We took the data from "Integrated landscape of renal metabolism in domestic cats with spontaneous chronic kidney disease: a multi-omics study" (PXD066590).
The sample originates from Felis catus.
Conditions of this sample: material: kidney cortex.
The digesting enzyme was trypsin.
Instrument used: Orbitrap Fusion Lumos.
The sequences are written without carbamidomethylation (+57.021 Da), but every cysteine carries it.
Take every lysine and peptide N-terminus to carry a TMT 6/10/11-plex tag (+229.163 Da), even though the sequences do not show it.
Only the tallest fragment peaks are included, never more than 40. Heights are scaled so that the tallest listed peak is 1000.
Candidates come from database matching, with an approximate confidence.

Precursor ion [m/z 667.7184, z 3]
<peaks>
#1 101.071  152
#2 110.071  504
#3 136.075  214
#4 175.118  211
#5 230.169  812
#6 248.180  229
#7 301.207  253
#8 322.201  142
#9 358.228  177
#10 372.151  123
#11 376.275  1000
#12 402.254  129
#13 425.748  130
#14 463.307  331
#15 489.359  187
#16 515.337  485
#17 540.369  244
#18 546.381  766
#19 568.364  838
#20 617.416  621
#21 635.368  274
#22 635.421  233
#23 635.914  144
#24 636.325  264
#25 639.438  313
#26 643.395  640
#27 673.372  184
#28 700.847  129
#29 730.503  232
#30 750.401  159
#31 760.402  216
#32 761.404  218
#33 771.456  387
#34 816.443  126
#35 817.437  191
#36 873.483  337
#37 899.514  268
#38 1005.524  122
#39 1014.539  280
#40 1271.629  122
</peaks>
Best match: ATLQQQDQELAGLK (confidence 0.99)
Modified residues: only the fixed ones
Molecular formula: C81[13C]8H151N21[15N]2O28
Monoisotopic mass: 2000.1308 Da
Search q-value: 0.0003
Protein: Nuclear mitotic apparatus protein 1 N-terminal hook domain-containing protein (NUMA1, A0ABI8A9V2)
Position in protein: 511-524
Taxon: Felis catus
Precursor neutral mass: 2000.133 Da
Order not shown by the fragments: Q8-E9
What each peak is:
* 376.275 = y1+
* 489.359 = y2+
* 546.381 = y3+
* 617.416 = y4+
* 730.503 = y5+
* 301.207 = b1+
* 402.254 = b2+
* 515.337 = b3+
* 643.395 = b4+
* 771.456 = b5+
* 899.514 = b6+
* 1014.539 = b7+
* 1271.629 = b9+
* 372.151 = int. QQD
* 101.071 = Q immonium
* 230.169 = intact tag